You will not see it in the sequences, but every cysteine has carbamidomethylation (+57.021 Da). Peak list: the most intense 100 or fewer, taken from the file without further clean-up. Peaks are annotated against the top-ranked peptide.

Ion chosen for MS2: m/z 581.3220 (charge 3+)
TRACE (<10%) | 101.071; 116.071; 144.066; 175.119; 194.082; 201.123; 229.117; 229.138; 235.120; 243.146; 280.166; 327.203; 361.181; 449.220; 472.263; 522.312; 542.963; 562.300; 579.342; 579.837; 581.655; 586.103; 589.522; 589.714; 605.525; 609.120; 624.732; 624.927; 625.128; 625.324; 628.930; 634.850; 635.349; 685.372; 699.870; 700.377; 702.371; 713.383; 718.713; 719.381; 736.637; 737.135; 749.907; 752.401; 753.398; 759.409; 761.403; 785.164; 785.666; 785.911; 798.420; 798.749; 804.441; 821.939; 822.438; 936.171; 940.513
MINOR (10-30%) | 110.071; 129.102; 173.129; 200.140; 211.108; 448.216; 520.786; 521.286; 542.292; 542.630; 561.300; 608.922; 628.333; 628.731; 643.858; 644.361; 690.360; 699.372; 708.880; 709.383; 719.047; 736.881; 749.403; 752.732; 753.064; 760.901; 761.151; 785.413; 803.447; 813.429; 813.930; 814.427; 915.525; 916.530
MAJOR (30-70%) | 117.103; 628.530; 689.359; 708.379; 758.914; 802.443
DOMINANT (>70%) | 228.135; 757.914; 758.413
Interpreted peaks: 175.119 y1 +R, 361.181 y3 +GE, 448.216 y4 +S, 561.300 y5 +I, 689.359 y6 +Q, 802.443 y7 +L, 915.525 y8 +I, 522.312 y9 2+ +K, 579.342 y10 2+ +N, 643.858 y11 2+ +E, 708.379 y12 2+ +E, 757.914 y13 2+ +V, 821.939 y14 2+ +Q, 228.135 b2 +VQ, 327.203 b3 +V, 940.513 b8, 785.413 y7-NH3, 634.850 y11-H2O 2+, 635.349 y11-NH3 2+, 699.372 y12-H2O 2+, 749.403 y13-NH3 2+, 813.429 y14-NH3 2+, 211.108 b2-NH3, 200.140 a2, 173.129 IS-CO internal, 201.123 IS internal, 229.117 VE internal, 243.146 NK internal, 101.071 imm(Q), 229.138 b2 isotope, 449.220 y4 isotope, 562.300 y5 isotope, 644.361 y11 2+ isotope, 690.360 y6 isotope, 699.870 y12-H2O 2+ isotope, 700.377 y12-H2O 2+ 2nd isotope, 708.880 y12 2+ isotope, 709.383 y12 2+ 2nd isotope, 749.907 y13-NH3 2+ isotope, 758.413 y13 2+ isotope, 758.914 y13 2+ 2nd isotope, 759.409 y13 2+ 3rd isotope, 803.447 y7 isotope, 813.930 y14-NH3 2+ isotope, 814.427 y14-NH3 2+ 2nd isotope, 822.438 y14 2+ isotope, 916.530 y8 isotope
Top candidate: VQVEENKILQISGER
Estimated probability: 0.99
PTMs: none; Molecular formula: C74H128N22O26; Theoretical neutral mass: 1740.9370 Da; Precursor mass error: +4.1 ppm; Cleavages seen: 13 of 14; Observed mass: 1740.944 Da

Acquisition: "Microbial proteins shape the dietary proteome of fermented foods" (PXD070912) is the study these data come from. Metaproteomic survey of 17 fermented foods, each analysed in triplicate, to measure how much microbial protein contributes to the food proteome. This subset holds three tempeh runs. Sample details: material: tempeh; extract: SDS lysate, S-Trap tryptic peptides. The enzyme used for digestion was trypsin. The instrument in this experiment was Orbitrap Exploris 480; ions were fragmented by HCD.